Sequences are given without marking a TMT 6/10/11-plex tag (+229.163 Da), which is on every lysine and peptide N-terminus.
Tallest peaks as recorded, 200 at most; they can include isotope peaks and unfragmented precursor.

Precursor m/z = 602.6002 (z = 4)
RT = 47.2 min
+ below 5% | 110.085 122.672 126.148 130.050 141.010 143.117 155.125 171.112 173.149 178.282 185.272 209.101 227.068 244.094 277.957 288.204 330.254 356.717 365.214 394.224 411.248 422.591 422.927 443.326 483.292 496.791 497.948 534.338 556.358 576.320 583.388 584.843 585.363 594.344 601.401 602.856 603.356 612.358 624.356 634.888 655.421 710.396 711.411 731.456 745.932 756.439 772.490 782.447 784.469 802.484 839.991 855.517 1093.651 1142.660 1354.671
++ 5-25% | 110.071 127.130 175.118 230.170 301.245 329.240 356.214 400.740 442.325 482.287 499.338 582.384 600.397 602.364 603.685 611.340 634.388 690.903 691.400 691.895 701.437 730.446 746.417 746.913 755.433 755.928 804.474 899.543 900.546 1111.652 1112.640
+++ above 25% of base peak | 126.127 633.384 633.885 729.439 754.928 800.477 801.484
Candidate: VLGTEAVQDPTKVEAHVR
ID confidence: almost certain
Elemental formula: C100[13C]8H181N27[15N]2O32
Precursor mass error: +3.3 ppm
Explained intensity: 79%
Bond coverage: 14 of 17
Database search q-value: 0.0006
Order taken from the database: G3-T4, P10-T11, H16-V17
Assigned peaks:
m/z 175.12: y1
m/z 411.25: y3
m/z 482.29: y4
m/z 611.34: y5
m/z 710.40: y6
m/z 534.34: y7 2+
m/z 633.38: y9 2+
m/z 422.59: y9 3+
m/z 690.90: y10 2+
m/z 754.93: y11 2+
m/z 804.47: y12 2+
m/z 839.99: y13 2+
m/z 329.24: b1
m/z 442.33: b2
m/z 600.40: b4
m/z 729.44: b5
m/z 800.48: b6
m/z 899.54: b7
m/z 394.22: y3-NH3
m/z 745.93: y11-H2O 2+
m/z 746.42: y11-NH3 2+
m/z 582.38: b4-H2O
m/z 301.25: a1
m/z 143.12: int. LG-CO
m/z 171.11: int. LG
m/z 244.09: int. QD
m/z 855.52: int. PTKVEA
m/z 110.07: H immonium
m/z 230.17: whole tag
m/z 126.13: reporter ion
m/z 127.13: reporter ion
m/z 422.93: y9 3+ M+1
m/z 443.33: b2 M+1
m/z 483.29: y4 M+1
m/z 583.39: b4-H2O M+1
m/z 601.40: b4 M+1
m/z 633.89: y9 2+ M+1
m/z 634.39: y9 2+ M+2
m/z 634.89: y9 2+ M+3
m/z 691.40: y10 2+ M+1
m/z 730.45: b5 M+1
m/z 746.91: y11-NH3 2+ M+1
m/z 755.43: y11 2+ M+1
m/z 755.93: y11 2+ M+2
m/z 801.48: b6 M+1
m/z 802.48: b6 M+2
m/z 900.55: b7 M+1

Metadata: Species listed for the study: Homo sapiens and Rattus norvegicus. Proteolytic enzyme: Arg-C. Tandem mass spectra were obtained on Orbitrap Fusion Lumos by means of HCD fragmentation.